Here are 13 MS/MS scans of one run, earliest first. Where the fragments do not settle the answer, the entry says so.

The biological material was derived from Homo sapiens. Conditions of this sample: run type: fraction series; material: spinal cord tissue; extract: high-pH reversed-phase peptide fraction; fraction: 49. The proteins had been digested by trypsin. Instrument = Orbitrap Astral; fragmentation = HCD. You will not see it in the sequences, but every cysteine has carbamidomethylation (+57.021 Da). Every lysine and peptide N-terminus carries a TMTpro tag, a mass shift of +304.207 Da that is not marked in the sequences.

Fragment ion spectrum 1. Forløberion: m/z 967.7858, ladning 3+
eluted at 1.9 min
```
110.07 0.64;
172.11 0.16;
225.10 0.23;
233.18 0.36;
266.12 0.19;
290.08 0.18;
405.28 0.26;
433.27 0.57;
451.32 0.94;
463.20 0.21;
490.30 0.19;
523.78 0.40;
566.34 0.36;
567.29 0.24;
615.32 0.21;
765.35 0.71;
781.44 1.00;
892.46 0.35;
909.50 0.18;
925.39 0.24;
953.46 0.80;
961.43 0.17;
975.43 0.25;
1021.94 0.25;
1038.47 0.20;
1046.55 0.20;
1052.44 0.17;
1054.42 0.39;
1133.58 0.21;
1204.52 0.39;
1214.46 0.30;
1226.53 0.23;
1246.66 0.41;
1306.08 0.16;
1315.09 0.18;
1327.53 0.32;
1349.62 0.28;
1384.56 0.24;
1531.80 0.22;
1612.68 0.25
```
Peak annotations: 451.32 is y1 +K, 566.34 is y2 +D, 781.44 is y4 +SQ, 909.50 is y5 +Q, 1046.55 is y6 +H, 523.78 is y6^2+, 1133.58 is y7 +S, 567.29 is y7^2+, 1246.66 is y8 +I, 433.27 is b1 +Q, 490.30 is b2 +G, 765.35 is b4 +CD, 925.39 is b5 +C, 1054.42 is b6 +E, 1214.46 is b7 +C, 1327.53 is b8 +L, 1384.56 is b9 +G, 892.46 is y5-NH3, 615.32 is y8-NH3^2+, 405.28 is a1, 225.10 is internal-SH, 266.12 is internal-HQ, 290.08 is internal-CE, 110.07 is immonium H
Peptide call: QGCDCECLGGGRISHQSQDK as its M+1 isotope [0.90]

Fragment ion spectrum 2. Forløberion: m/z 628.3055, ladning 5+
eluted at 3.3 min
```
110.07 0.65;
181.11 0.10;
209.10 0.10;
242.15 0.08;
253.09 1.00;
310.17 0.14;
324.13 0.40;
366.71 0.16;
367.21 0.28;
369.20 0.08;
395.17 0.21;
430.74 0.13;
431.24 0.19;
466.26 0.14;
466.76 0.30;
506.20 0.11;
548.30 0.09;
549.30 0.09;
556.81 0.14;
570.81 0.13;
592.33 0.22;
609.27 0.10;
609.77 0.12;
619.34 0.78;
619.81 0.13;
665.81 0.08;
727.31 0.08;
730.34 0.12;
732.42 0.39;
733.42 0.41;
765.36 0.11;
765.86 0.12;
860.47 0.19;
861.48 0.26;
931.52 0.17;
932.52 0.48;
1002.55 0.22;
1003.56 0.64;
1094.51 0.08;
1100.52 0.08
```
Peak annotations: 369.20 is y3 +GHR, 727.31 is y6 +QDD, 609.27 is b7^2+, 665.81 is b8^2+ +I, 765.36 is b10^2+ +QA, 110.07 is immonium H, 609.77 is b7^2+ isotope, 765.86 is b10^2+ isotope
Peptide call: HCAYEHDIQALSPQVQQVQDDGHR as its M+2 isotope [0.60]

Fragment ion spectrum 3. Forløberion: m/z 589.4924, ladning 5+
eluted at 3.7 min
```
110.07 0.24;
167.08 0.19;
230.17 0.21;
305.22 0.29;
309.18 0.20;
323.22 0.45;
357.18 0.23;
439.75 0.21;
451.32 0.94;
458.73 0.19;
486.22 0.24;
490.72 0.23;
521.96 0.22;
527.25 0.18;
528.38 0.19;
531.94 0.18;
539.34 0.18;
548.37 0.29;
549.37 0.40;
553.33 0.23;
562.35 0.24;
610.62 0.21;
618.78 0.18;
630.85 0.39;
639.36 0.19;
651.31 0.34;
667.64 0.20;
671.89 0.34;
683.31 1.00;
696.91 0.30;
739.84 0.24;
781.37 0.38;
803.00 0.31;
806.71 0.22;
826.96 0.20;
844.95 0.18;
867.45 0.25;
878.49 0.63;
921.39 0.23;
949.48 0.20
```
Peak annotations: 451.32 is y1 +K, 878.49 is y5, 439.75 is y5^2+, 490.72 is b5^2+, 618.78 is b7^2+ +QQ, 683.31 is b8^2+ +E, 739.84 is b9^2+ +L, 562.35 is y2-NH3, 844.95 is y13-H2O^2+, 781.37 is b10-H2O^2+, 357.18 is internal-PSTA, 486.22 is internal-PSTAE, 110.07 is immonium H, 305.22 is whole tag
Peptide call: M[Oxidation]EFHDQQELTPSTAEPSDQK as its M+1 isotope [0.85]

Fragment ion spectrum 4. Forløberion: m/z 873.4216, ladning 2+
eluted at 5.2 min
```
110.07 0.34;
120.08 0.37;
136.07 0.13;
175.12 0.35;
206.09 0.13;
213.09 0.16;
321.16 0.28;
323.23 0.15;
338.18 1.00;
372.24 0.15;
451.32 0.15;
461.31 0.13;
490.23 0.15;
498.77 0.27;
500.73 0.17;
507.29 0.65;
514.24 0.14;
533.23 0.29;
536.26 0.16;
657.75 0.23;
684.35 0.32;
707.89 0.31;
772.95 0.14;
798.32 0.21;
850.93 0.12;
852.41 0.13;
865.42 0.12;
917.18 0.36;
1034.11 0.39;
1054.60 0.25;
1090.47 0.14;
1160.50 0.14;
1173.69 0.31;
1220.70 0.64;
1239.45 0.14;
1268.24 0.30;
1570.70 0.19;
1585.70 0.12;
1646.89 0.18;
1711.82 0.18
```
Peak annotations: 175.12 is y1 +R, 684.35 is y6, 461.31 is b2 +GV, 120.08 is immonium F
Peptide call: GVNDNEEGFFSAR [0.50]

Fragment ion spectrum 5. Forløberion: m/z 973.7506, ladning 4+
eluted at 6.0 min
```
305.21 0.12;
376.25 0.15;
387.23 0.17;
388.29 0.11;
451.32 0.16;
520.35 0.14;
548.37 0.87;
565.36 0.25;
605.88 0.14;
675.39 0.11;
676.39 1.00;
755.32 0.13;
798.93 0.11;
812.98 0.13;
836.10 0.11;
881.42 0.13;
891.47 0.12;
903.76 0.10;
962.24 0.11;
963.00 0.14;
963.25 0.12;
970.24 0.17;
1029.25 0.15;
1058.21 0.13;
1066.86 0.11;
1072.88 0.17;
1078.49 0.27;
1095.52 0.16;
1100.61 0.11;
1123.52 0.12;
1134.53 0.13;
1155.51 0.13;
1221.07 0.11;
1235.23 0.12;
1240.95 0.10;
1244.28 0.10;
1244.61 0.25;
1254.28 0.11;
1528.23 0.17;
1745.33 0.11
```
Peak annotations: 451.32 is y1 +K, 548.37 is y2 +P, 605.88 is y5^2+ +ETK, 812.98 is y9^2+, 1072.88 is y24^3+, 376.25 is b1 +A, 676.39 is b4 +TAQ, 1100.61 is b8, 1244.61 is y17-NH3^2+, 520.35 is a3, 305.21 is whole tag
Peptide call: ATAQPPTETGESSQAEENIEAVDETKPK and a sodium ion in place of a proton (+21.982 Da), position not fixed by the fragments [0.40]

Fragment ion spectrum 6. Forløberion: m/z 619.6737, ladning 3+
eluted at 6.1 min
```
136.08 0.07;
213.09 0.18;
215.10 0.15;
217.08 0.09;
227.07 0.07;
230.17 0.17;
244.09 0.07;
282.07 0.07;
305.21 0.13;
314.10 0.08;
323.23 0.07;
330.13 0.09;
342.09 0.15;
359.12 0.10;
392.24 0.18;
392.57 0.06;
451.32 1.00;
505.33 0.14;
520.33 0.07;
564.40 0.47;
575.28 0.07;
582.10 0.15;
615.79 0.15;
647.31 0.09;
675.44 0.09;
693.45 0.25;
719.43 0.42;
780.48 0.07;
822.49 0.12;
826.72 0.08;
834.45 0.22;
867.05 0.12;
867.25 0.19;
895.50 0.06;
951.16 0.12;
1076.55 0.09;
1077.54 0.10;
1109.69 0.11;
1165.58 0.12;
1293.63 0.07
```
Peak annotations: 451.32 is y1 +K, 564.40 is y2 +L, 693.45 is y3 +E, 780.48 is y4 +S, 895.50 is y5 +D, 392.24 is b1 +S, 505.33 is b2 +L, 719.43 is b4 +DV, 834.45 is b5 +N[Deamidated], 1077.54 is b7 +QD, 1293.63 is b9 +SE, 675.44 is y3-H2O, 215.10 is internal-DV, 217.08 is internal-SE, 244.09 is internal-N[Deamidated]Q, 330.13 is internal-DVN[Deamidated], 359.12 is internal-N[Deamidated]QD, 305.21 is whole tag
Peptide call: SLDVN[Deamidated]QDSELK [0.98]

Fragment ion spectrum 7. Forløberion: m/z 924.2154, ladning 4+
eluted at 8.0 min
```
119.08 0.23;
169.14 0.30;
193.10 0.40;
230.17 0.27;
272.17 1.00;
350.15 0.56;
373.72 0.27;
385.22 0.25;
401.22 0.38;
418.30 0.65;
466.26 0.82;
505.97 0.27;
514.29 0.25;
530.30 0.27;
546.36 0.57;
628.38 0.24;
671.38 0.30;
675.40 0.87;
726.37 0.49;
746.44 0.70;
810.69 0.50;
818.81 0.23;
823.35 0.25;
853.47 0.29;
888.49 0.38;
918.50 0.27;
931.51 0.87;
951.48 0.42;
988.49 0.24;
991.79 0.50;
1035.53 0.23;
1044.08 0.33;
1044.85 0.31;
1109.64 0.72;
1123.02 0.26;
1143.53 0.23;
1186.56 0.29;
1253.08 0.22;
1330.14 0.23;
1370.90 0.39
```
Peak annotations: 272.17 is y2 +PR, 401.22 is y3 +E, 514.29 is y4 +I, 418.30 is b1 +L, 546.36 is b2 +Q, 675.40 is b3 +E, 746.44 is b4 +A, 931.51 is b6 +NA, 350.15 is internal-PHD, 385.22 is internal-VQ[Deamidated]R
Peptide call: LQEANAQLAEQACPHDVEMTPVQ[Deamidated]RRIEPR as its M+2 isotope [0.25]; LQEANAQLAEQ[Deamidated]ACPHDVEMTPVQRRIEPR as its M+2 isotope [0.25]; LQEANAQ[Deamidated]LAEQACPHDVEMTPVQRRIEPR as its M+2 isotope [0.20]; LQEANAQLAEQACPHDVEMTPVQRRIEPR as its M+3 isotope [0.15]
Deamidation and a 13C precursor both add about 1 Da.

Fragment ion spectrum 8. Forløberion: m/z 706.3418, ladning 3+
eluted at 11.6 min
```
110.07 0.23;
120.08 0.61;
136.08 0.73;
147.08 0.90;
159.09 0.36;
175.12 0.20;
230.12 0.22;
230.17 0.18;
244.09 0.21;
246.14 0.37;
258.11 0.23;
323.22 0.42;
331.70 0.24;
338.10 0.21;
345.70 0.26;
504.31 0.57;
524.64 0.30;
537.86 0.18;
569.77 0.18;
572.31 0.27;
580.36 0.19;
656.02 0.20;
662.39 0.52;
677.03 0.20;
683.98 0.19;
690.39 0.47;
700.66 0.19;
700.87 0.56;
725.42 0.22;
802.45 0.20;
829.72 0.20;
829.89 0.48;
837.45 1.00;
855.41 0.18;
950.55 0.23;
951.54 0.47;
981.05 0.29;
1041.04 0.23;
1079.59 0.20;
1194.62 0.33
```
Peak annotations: 147.08 is y1 +Q, 246.14 is y2 +V, 504.31 is b2 +QA, 690.39 is b3 +W, 837.45 is b4 +F, 950.55 is b5 +I, 1079.59 is b6 +E, 662.39 is a3, 700.66 is precursor-NH3^3+, 230.12 is internal-EQ-CO, 244.09 is internal-EN, 258.11 is internal-EQ, 120.08 is immonium F, 136.08 is immonium Y, 159.09 is immonium W
Peptide call: QAWFIENEEQEYVQ [0.99]

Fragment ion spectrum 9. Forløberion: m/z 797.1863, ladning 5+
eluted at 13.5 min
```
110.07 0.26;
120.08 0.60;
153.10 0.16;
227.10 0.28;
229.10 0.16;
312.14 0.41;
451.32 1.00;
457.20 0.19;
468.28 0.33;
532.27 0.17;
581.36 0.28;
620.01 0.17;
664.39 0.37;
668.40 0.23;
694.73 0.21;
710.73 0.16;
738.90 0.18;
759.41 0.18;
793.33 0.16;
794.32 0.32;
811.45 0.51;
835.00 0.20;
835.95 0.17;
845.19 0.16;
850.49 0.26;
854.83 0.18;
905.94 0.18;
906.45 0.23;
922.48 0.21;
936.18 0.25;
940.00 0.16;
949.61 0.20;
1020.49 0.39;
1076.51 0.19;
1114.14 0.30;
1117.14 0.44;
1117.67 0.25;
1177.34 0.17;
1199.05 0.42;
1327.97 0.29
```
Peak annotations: 451.32 is y1 +K, 468.28 is b1 +Y, 581.36 is b2 +I, 811.45 is b4 +TE, 1076.51 is b15^2+, 905.94 is y13-H2O^2+, 664.39 is b3-H2O, 110.07 is immonium H, 120.08 is immonium F
Peptide call: YITEPEMVFEEHEVNEDIQPMTAFESEK as its M+2 isotope [0.55]

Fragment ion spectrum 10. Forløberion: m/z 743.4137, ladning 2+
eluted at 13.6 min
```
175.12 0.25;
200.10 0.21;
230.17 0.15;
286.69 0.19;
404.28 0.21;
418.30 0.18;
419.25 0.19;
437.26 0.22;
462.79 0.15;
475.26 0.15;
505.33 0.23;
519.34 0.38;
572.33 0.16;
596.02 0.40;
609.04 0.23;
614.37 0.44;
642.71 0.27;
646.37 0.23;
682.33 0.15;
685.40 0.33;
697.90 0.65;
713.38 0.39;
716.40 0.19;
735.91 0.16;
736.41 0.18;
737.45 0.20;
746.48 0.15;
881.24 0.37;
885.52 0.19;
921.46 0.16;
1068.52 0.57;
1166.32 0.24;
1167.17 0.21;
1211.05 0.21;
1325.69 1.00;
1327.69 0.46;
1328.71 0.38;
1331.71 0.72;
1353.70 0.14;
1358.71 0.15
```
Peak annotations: 175.12 is y1 +R, 419.25 is y3 +MI, 921.46 is y8, 1068.52 is y9 +F, 418.30 is b1 +I, 737.45 is b4 +FTA
Peptide call: IFTAMQAMIR [0.75]

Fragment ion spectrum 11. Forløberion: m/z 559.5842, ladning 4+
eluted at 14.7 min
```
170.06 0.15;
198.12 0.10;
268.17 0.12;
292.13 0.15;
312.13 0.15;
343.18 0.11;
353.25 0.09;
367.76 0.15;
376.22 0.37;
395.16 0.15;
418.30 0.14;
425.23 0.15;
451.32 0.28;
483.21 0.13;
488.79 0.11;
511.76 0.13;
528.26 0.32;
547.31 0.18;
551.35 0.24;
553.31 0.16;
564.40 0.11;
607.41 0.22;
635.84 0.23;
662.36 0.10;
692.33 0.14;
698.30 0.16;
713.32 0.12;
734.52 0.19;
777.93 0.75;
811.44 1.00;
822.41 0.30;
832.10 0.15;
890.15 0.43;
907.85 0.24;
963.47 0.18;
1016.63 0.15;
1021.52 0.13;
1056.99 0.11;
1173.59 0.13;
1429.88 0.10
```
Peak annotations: 451.32 is y1 +K, 564.40 is y2 +L, 734.52 is y4 +GL, 367.76 is y4^2+, 607.41 is y9^2+, 547.31 is b3 +NAG, 1021.52 is b7
Peptide call: NAGNCLSPAVIVGLLK as its M+1 isotope [0.55]

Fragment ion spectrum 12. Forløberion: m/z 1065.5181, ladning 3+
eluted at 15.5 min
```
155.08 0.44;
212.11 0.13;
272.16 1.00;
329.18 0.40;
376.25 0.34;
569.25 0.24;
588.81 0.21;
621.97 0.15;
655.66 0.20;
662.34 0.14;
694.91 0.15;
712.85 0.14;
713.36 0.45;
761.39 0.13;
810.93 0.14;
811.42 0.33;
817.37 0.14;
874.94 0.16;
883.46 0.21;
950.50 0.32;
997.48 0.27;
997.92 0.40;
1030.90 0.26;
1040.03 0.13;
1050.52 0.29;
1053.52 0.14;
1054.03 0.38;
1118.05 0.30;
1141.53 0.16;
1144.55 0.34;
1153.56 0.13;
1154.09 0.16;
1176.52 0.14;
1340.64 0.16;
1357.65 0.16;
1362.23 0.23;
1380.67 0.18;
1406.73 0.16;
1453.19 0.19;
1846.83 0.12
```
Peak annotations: 272.16 is y3 +PGV, 329.18 is y4 +G, 376.25 is b1 +A, 950.50 is b6, 588.81 is b8^2+ +PE, 662.34 is b9^2+ +F, 712.85 is b10^2+ +T, 761.39 is b11^2+ +P, 810.93 is b12^2+ +V, 874.94 is b13^2+ +Q, 1053.52 is b16^2+ +DEL, 1118.05 is b17^2+ +E, 1153.56 is b18^2+ +A, 1406.73 is b10-H2O, 1144.55 is b18-H2O^2+, 1453.19 is b23-NH3^2+, 155.08 is internal-GP, 569.25 is internal-PVQDE, 713.36 is b10^2+ isotope, 1054.03 is b16^2+ isotope
Peptide call: APHPDQPEFTPVQDELEAMELWGPGV as its M+1 isotope [0.99]

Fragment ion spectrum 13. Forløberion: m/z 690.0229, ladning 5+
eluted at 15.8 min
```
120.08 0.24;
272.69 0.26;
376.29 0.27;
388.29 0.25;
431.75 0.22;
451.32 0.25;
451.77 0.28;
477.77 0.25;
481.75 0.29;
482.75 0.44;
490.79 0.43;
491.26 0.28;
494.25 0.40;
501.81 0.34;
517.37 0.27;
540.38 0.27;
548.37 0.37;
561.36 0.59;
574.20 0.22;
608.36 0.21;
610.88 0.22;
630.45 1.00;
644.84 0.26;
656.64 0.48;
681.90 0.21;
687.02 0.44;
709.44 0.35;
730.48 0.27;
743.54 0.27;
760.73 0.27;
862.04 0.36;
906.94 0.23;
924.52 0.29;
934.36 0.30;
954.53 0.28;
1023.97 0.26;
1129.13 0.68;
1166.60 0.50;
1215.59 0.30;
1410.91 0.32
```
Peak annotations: 451.32 is y1 +K, 548.37 is y2 +P, 540.38 is y4^2+ +VK, 517.37 is b2 +VL, 630.45 is b3 +L, 743.54 is b4 +L, 376.29 is a1
Peptide call: VLLLPPDVSALATQAEIESIVKPK as its M+2 isotope [0.90]